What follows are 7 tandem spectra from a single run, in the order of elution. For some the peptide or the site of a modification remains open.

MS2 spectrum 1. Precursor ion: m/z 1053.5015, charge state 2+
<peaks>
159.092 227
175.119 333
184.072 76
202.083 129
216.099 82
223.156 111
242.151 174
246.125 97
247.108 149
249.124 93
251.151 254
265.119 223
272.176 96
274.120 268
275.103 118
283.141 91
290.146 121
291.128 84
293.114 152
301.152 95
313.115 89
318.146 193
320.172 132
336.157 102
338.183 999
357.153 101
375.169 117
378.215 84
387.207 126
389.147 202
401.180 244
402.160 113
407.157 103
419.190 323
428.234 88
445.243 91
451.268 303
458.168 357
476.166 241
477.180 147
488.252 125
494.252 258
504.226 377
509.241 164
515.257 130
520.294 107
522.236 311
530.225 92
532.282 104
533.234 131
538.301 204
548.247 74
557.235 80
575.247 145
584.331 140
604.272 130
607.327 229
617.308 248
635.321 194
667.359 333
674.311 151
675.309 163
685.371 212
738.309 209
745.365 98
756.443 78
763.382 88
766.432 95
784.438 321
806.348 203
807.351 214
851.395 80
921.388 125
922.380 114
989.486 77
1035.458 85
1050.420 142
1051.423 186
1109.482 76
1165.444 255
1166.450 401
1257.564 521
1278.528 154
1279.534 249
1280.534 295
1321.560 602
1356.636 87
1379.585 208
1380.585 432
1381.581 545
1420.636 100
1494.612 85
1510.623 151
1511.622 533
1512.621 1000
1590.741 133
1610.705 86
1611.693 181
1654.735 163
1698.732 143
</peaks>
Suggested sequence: TVHLSFVPDEEIGGDTGM[Oxidation]GK at M+1 [good, 90%]
Monoisotopic mass: 2103.9783 Da; Matched intensity: 27%; Bonds covered: 9 of 19
Assignments:
y5: 509.241
y8: 738.309
y9: 851.395
y11: 1109.482
y13: 1321.560
y14: 1420.636
y16: 1654.735
b3: 338.183
b4: 451.268
b5: 538.301
b6: 685.371
b7: 784.438
y5-CH4SO: 445.243
y8-CH4SO: 674.311
y13-CH4SO: 1257.564
y14-CH4SO: 1356.636
y16-CH4SO: 1590.741
b3-H2O: 320.172
b5-H2O: 520.294
b6-H2O: 667.359
b7-H2O: 766.432
a7: 756.443
y8-CH4SO M+1: 675.309

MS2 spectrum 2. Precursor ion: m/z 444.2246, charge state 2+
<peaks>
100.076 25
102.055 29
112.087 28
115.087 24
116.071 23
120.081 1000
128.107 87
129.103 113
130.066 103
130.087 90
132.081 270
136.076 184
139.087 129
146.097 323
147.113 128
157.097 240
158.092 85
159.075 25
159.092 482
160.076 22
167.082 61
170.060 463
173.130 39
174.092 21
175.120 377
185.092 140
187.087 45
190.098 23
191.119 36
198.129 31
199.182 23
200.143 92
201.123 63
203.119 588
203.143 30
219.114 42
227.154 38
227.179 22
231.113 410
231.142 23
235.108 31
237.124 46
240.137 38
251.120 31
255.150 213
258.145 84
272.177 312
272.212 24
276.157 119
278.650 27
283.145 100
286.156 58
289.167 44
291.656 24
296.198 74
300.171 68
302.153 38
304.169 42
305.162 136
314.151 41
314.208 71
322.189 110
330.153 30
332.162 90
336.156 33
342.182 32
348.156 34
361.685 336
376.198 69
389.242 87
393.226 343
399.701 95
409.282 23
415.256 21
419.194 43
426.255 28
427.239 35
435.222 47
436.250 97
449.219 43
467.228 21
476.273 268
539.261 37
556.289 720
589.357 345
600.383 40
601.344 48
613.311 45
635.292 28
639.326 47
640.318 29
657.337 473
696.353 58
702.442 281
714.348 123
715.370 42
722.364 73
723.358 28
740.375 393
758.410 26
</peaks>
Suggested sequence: [Delta:H(2)C(2)]-FGTYAFR [tentative, 50%]
Assignments:
y1: 175.120
y2: 322.189
y3: 393.226
y4: 556.289
y4^2+: 278.650
y5: 657.337
b1: 174.092
b2: 231.113
b3: 332.162
y1-NH3: 158.092
y2-NH3: 305.162
y3-NH3: 376.198
y4-NH3: 539.261
y5-H2O: 639.326
y6-H2O: 696.353
b3-H2O: 314.151
a1: 146.097
a2: 203.119
a3: 304.169
precursor-H2O^2+: 435.222
int. GT: 159.075
int. AF-CO: 191.119
int. AF: 219.114
int. YA: 235.108
int. TYA: 336.156
R-NH3 immonium: 112.087
F immonium: 120.081
Y immonium: 136.076

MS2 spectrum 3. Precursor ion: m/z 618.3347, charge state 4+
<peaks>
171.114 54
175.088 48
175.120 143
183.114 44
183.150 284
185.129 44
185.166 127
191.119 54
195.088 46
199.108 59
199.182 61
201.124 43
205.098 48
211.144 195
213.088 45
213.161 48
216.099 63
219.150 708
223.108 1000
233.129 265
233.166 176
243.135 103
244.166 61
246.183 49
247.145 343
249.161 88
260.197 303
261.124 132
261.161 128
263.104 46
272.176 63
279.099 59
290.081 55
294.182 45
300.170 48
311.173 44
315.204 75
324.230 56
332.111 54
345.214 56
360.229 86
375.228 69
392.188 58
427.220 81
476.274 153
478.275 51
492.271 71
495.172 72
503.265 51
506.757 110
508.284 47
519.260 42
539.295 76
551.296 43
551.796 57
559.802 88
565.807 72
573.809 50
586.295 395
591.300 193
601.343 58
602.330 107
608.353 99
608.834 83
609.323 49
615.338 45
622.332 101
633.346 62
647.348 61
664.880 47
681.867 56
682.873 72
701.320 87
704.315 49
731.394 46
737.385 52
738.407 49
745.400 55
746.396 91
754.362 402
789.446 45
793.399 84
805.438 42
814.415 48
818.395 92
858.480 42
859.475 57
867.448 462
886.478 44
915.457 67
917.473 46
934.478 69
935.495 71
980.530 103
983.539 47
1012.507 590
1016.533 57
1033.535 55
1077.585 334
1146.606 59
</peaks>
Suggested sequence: VFLVGHTSKYPYPILYDTDLK at M+1 [firm, 99%]
Monoisotopic mass: 2468.2991 Da; Matched intensity: 32%; Bonds covered: 11 of 20
Assignments:
y2: 260.197
y3: 375.228
y4: 476.274
y5: 591.300
y6: 754.362
y7: 867.448
y8: 980.530
y9: 1077.585
y9^2+: 539.295
b2: 247.145
b3: 360.229
b11^2+: 615.338
b13^2+: 745.400
b15^2+: 858.480
b19^3+: 737.385
a2: 219.150
int. PIL: 324.230
int. DTD: 332.111
int. YDTD: 495.172

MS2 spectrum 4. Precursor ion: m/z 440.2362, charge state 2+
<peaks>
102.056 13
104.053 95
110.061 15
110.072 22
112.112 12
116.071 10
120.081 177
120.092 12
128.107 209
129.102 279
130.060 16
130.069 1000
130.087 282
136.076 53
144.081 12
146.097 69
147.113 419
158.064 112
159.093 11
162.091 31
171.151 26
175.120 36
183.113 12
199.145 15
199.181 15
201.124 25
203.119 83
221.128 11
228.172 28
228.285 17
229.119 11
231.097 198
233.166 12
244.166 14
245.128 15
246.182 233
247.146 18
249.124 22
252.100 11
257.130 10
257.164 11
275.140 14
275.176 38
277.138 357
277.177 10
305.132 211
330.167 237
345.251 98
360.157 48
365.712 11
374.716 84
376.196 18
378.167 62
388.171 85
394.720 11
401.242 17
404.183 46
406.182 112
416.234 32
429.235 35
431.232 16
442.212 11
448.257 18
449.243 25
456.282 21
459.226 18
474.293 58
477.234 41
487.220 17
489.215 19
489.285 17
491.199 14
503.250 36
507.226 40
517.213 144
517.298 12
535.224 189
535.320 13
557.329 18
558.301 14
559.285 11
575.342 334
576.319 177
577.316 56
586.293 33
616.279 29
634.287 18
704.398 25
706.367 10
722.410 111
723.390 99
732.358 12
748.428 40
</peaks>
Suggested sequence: [Delta:H(2)C(2)]-MFTEVVK [good, 85%]
Monoisotopic mass: 878.4572 Da; Precursor mass error: +0.8 ppm; Matched intensity: 76%; Bonds covered: 6 of 6
Assignments:
y1: 147.113
y2: 246.182
y3: 345.251
y4: 474.293
y5: 575.342
y6: 722.410
b1: 158.064
b2: 305.132
b3: 406.182
b4: 535.224
b5: 634.287
y1-H2O: 129.102
y1-NH3: 130.087
y2-H2O: 228.172
y4-H2O: 456.282
y5-H2O: 557.329
y6-H2O: 704.398
b3-H2O: 388.171
b4-H2O: 517.213
b5-H2O: 616.279
a1: 130.069
a2: 277.138
a4: 507.226
precursor-H2O^2+: 431.232
int. VV-CO: 171.151
int. VV: 199.145
int. EV-CO: 201.124
int. FT-CO: 221.128
int. EV: 229.119
int. TE: 231.097
int. FT: 249.124
int. TEV: 330.167
int. FTE-H2O: 360.157
int. FTE: 378.167
int. TEVV: 429.235
int. FTEV: 477.234
E immonium: 102.056
M immonium: 104.053
F immonium: 120.081

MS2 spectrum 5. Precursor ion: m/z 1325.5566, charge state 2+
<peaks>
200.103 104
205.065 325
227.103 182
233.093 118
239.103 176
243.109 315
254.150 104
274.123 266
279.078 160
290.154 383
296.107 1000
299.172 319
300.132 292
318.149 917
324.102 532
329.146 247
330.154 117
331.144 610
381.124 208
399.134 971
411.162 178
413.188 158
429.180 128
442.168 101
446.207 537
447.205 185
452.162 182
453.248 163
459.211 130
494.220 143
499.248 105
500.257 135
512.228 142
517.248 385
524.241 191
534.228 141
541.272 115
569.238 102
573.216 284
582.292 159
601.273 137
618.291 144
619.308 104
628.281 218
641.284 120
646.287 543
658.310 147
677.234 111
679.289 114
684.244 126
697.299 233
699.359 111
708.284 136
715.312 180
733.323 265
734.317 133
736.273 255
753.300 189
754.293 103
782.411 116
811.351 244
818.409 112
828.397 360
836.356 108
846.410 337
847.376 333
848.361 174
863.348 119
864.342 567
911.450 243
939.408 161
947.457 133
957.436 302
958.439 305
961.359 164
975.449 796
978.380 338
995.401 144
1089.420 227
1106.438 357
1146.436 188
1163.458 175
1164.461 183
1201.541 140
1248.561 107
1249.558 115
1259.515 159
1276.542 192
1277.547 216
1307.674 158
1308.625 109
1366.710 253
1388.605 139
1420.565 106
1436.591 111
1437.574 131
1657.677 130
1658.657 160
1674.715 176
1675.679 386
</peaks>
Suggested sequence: M[Oxidation]GIQAESLEPEWC[Carbamidomethyl]YQNQGLC[Carbamidomethyl]YG at M+1 [fair, 75%]; M[Oxidation]GIQAESLEPEWC[Carbamidomethyl]YQ[Deamidated]NQGLC[Carbamidomethyl]YG [speculative, 15%]; M[Oxidation]GIQAESLEPEWC[Carbamidomethyl]YQN[Deamidated]QGLC[Carbamidomethyl]YG [speculative, 5%]
Assignments for the leading candidate:
y2: 239.103
y3: 399.134
y5: 569.238
y6: 697.299
y7: 811.351
y8: 939.408
b2: 205.065
b3: 318.149
b4: 446.207
b5: 517.248
b6: 646.287
b7: 733.323
b8: 846.410
b9: 975.449
b11: 1201.541
y3-H2O: 381.124
b3-CH4SO: 254.150
b4-NH3: 429.180
b5-CH4SO: 453.248
b6-CH4SO: 582.292
b6-H2O: 628.281
b7-H2O: 715.312
b8-CH4SO: 782.411
b8-H2O: 828.397
b9-CH4SO: 911.450
b9-H2O: 957.436
a3: 290.154
a6: 618.291
a8: 818.409
a9: 947.457
int. GIQ: 299.172
int. NQG: 300.132
int. QAE: 329.146
int. GLC[Carbamidomethyl]: 331.144
int. C[Carbamidomethyl]YQ: 452.162
int. ESLE: 459.211
int. YQNQ: 534.228
int. PEWC[Carbamidomethyl]: 573.216
int. PEWC[Carbamidomethyl]Y: 736.273
int. PEWC[Carbamidomethyl]YQ: 864.342
b9-H2O M+1: 958.439

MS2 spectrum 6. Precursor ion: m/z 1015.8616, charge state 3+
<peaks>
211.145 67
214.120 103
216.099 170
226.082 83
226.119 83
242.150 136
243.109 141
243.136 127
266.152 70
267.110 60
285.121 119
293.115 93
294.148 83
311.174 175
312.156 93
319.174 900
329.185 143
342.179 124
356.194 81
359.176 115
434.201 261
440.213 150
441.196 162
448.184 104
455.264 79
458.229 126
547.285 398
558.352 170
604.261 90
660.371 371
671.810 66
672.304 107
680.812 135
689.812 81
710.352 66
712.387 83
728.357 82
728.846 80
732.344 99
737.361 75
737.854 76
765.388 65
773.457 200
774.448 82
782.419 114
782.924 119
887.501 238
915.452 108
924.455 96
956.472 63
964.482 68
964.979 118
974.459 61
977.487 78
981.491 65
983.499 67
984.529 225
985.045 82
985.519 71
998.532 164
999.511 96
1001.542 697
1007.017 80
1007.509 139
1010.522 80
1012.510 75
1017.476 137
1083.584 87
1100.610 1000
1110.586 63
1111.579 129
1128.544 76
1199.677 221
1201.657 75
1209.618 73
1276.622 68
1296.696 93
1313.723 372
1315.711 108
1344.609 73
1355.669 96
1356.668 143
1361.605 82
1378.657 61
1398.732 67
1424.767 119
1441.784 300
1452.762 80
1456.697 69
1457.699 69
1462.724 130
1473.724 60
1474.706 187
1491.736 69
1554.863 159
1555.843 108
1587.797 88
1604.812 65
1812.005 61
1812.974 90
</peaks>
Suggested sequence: QSLEYENQGK[Carbamidomethyl]GSIIQNVVNNLIIDGSR [fair, 65%]; QSLEYE[Carbamidomethyl]NQGKGSIIQNVVNNLIIDGSR [speculative, 5%]
Assignments for the leading candidate:
y3: 319.174
y4: 434.201
y5: 547.285
y6: 660.371
y7: 773.457
y8: 887.501
y9: 1001.542
y10: 1100.610
y11: 1199.677
y12: 1313.723
y13: 1441.784
y14: 1554.863
y17: 1812.005
b2: 216.099
b3: 329.185
b4: 458.229
b12^2+: 689.812
b14: 1604.812
y10-NH3: 1083.584
y12-NH3: 1296.696
y13-NH3: 1424.767
y13-H2O^2+: 712.387
b3-H2O: 311.174
b3-NH3: 312.156
b4-H2O: 440.213
b4-NH3: 441.196
b5-NH3: 604.261
b12-NH3: 1361.605
b12-H2O^2+: 680.812
b13-H2O^2+: 737.361
b13-NH3^2+: 737.854
b16-NH3^2+: 915.452
b17-H2O^2+: 964.482
b17-NH3^2+: 964.979
b20-NH3^2+: 1128.544
int. NV: 214.120
int. IQ: 242.150
int. NQ: 243.109
int. LE: 243.136
int. EY: 293.115
int. QNV: 342.179
int. IQN: 356.194
int. IQNV: 455.264

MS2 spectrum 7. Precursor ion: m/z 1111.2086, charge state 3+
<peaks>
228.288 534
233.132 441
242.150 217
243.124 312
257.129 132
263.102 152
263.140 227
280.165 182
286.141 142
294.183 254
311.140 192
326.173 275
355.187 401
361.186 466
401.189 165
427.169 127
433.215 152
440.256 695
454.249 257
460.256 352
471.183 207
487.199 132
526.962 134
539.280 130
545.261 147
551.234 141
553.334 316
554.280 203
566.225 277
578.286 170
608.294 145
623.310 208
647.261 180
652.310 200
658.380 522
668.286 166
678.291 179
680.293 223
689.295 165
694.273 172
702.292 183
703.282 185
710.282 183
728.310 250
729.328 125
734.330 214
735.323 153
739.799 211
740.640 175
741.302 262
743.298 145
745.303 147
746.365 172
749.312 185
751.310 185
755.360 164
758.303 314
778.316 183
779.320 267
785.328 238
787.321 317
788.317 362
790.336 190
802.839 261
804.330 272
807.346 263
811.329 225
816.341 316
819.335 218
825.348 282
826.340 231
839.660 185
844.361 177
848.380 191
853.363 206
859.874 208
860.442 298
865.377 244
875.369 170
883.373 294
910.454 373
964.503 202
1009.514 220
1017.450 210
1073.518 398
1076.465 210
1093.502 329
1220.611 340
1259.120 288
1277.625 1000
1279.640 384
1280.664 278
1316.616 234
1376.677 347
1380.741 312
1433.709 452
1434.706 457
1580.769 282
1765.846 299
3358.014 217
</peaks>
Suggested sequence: AFM[Oxidation]EALQAGADISMIGQFGVGFYSSYLVADR at M+1 [good, 85%]
Monoisotopic mass: 3329.5737 Da; Matched intensity: 21%; Bonds covered: 11 of 30
Assignments:
y3: 361.186
y4: 460.256
y8: 910.454
y9: 1073.518
y10: 1220.611
y11: 1277.625
y12: 1376.677
y13: 1433.709
y14: 1580.769
y16: 1765.846
b5: 566.225
b7-NH3: 790.336
y13 M+1: 1434.706

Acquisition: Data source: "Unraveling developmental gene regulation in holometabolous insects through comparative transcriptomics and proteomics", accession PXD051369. The sample was obtained from Bombyx mori. Cryo-milled whole animals lysed in LDS/DTT, short NuPAGE gel run, in-gel trypsin digestion, C18 StageTips; 50 cm C18 nanoLC, Orbitrap Exploris 480, positive mode, top-20 DDA; MaxQuant LFQ. Sample conditions: material: whole animal; time: pupa, day 3 post-pupation; stage: pupa. The enzyme used for digestion was trypsin. Spectra were recorded on Orbitrap Exploris 480 using HCD fragmentation.